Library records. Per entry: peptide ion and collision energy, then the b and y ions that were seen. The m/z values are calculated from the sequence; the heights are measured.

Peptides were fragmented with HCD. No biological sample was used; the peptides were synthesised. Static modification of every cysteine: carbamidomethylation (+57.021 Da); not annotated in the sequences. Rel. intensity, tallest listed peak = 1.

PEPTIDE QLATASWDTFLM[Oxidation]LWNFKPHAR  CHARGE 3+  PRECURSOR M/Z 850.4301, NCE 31
175.119:0.29 <y1>
242.150:0.27 <b2>
246.156:0.05 <y2>
313.187:0.15 <b3>
480.268:1.00 <y4>
608.363:0.19 <y5>
658.340:0.13 <y10^2>
714.882:0.07 <y11^2>
755.431:0.07 <y6>
758.383:0.05 <b7>
788.416:0.06 <y12^2>
838.940:0.22 <y13^2>
869.474:0.35 <y7>
896.454:0.27 <y14^2>
989.493:0.25 <y15^2>
1033.009:0.39 <y16^2>
1055.553:0.31 <y8>
1068.528:0.29 <y17^2>
1119.052:0.23 <y18^2>
1154.570:0.30 <y19^2>
1168.637:0.18 <y9>

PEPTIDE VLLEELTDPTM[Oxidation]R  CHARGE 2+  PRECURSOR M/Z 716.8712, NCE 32
175.119:0.06 <y1>
213.160:0.88 <b2>
322.154:0.01 <y2>
326.244:0.17 <b3>
368.668:0.01 <y6^2>
423.202:0.02 <y3>
455.286:0.09 <b4>
489.732:0.01 <y8^2>
520.255:1.00 <y4>
584.329:0.09 <b5>
610.795:0.01 <y10^2>
635.282:0.21 <y5>
697.413:0.02 <b6>
736.329:0.40 <y6>
798.461:0.01 <b7>
849.413:0.24 <y7>
913.488:0.01 <b8>
978.456:0.26 <y8>
1107.499:0.22 <y9>
1220.583:0.14 <y10>
1333.667:0.01 <y11>

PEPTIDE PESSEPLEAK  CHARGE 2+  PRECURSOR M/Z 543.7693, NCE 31
147.113:0.33 <y1>
218.150:0.28 <y2>
227.103:0.60 <b2>
314.135:0.22 <b3>
530.209:0.18 <b5>
557.329:0.43 <y5>
773.404:0.13 <y7>
860.436:1.00 <y8>
989.479:0.48 <y9>

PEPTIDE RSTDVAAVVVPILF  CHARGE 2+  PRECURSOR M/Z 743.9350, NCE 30
166.086:0.05 <y1>
279.170:0.28 <y2>
351.182:0.04 <b7^2>
400.717:0.25 <b8^2>
450.251:0.42 <b9^2>
460.215:0.04 <b4>
489.307:0.42 <y4>
499.785:0.24 <b10^2>
548.311:0.06 <b11^2>
588.376:0.05 <y5>
630.321:0.02 <b6>
701.358:0.12 <b7>
800.426:0.26 <b8>
899.495:0.39 <b9>
998.563:1.00 <b10>
1208.700:0.18 <b12>
1321.784:0.02 <b13>

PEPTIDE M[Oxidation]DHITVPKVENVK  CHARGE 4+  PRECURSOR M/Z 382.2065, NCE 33
147.113:0.30 <y1>
246.181:0.12 <y2>
257.110:0.02 <b4^2>
271.832:0.08 <y7^3>
294.671:0.01 <y5^2>
307.634:0.01 <b5^2>
358.719:0.12 <y6^2>
360.224:0.13 <y3>
400.129:0.09 <b3>
407.245:1.00 <y7^2>
456.779:0.04 <y8^2>
460.261:0.01 <y12^3>
489.267:0.25 <y4>
507.303:0.03 <y9^2>
513.213:0.05 <b4>
588.335:0.60 <y5>
614.260:0.05 <b5>
713.329:0.02 <b6>
716.430:0.33 <y6>
813.483:0.18 <y7>

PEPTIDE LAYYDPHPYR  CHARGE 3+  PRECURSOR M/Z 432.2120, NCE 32
175.119:0.14 <y1>
185.128:0.16 <b2>
218.121:0.01 <y3^2>
286.651:0.20 <y4^2>
335.177:0.54 <y5^2>
338.182:0.04 <y2>
348.192:0.02 <b3>
392.690:0.04 <y6^2>
435.235:1.00 <y3>
474.222:0.07 <y7^2>
479.227:0.01 <b8^2>
555.754:0.04 <y8^2>
572.294:0.12 <y4>
591.272:0.02 <y9^2>
669.347:0.97 <y5>
784.374:0.13 <y6>
947.437:0.10 <y7>

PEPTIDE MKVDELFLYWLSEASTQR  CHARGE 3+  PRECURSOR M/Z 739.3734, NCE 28
175.119:0.04 <y1>
260.143:0.03 <b2>
303.178:0.03 <y2>
359.211:0.01 <b3>
389.688:0.03 <y7^2>
404.225:0.08 <y3>
446.230:0.02 <y8^2>
474.238:0.02 <b4>
488.762:0.01 <b8^2>
491.257:0.34 <y4>
539.270:0.03 <y9^2>
562.294:0.40 <y5>
570.294:0.02 <b9^2>
603.281:0.02 <b5>
620.801:0.01 <y10^2>
663.334:0.08 <b10^2>
691.337:0.26 <y6>
716.365:0.05 <b6>
719.876:0.04 <b11^2>
763.392:0.02 <b12^2>
778.369:1.00 <y7>
807.420:0.12 <y13^2>
863.431:0.10 <b14^2>
863.433:0.10 <b7>
891.453:0.30 <y8>
976.517:0.18 <b8>
1077.532:0.12 <y9>
1139.581:0.29 <b9>
1240.596:0.04 <y10>
1325.660:0.14 <b10>
1438.744:0.02 <b11>